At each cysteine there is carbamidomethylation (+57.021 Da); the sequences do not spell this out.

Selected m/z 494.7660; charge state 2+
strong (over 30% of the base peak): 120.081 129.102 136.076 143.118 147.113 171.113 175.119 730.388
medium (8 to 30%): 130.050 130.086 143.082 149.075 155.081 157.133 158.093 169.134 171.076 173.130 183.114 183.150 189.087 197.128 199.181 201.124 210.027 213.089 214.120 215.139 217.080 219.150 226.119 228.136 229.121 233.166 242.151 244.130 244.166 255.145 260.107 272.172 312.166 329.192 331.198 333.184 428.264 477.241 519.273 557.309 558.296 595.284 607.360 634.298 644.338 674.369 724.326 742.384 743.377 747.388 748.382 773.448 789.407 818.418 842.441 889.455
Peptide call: VAALDMAAAR (firm)
Formula: C41H73N13O13S | Mass error: +0.3 ppm | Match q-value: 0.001
Identified fragments: {"175.12": "y1+ +R", "519.27": "y5+", "634.30": "y6+ +D", "747.39": "y7+ +L", "818.42": "y8+ +A", "889.46": "y9+ +A", "171.11": "b2+ +VA", "242.15": "b3+ +A", "743.38": "b8+", "158.09": "y1-NH3+", "143.12": "a2+", "214.12": "internal-AAA"}

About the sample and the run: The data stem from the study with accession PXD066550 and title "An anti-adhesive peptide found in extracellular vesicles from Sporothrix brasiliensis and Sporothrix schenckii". Organism: Sporothrix sp. The digest was prepared with trypsin. Spectra were acquired by HCD fragmentation; the instrument was Orbitrap Exploris 480.